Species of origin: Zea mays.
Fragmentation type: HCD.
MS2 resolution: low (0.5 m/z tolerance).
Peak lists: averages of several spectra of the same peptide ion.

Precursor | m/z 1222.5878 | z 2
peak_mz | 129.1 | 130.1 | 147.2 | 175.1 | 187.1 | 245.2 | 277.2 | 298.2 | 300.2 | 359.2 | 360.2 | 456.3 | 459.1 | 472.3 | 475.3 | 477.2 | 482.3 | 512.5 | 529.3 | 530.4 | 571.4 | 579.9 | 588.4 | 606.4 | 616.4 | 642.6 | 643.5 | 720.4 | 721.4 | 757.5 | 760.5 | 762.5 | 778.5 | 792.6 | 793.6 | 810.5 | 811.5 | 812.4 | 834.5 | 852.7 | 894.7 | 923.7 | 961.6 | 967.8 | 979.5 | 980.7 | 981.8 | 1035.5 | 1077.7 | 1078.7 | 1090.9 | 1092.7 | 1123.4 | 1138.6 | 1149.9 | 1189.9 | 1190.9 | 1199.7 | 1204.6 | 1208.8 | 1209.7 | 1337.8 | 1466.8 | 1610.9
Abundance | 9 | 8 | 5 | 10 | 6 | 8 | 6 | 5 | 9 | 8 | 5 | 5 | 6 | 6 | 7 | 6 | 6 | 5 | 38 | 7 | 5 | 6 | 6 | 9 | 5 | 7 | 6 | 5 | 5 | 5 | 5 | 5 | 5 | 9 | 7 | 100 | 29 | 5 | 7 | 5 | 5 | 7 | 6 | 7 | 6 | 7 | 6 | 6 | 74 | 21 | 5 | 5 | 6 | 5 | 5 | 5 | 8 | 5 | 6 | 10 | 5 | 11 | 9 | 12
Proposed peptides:
  LSM[Oxidation]EELDGSEEMPGIPALPVSAR (99%)
Elemental formula: C103H170N26O38S2
Calculated mass: 2443.1611 Da
Bond coverage: 13 of 22
Residues the ladder does not order: L1-E4, L6-D7, G8-S9, P16-A17, P19-A22
Fragment ions: y1 = 175.1, b4 = 477.2, y5 = 529.3, y5 isotope = 530.4, b5-H2O = 588.4, b5 = 606.4, y6 = 642.6, y8-H2O = 792.6, y8 = 810.5, y8 isotope = 811.5, b7 = 834.5, y9 = 923.7, y10 = 980.7, y11 = 1077.7, y11 isotope = 1078.7, y12-H2O = 1190.9, y12 = 1208.8, y12 isotope = 1209.7, y13 = 1337.8, y14 = 1466.8, y16 = 1610.9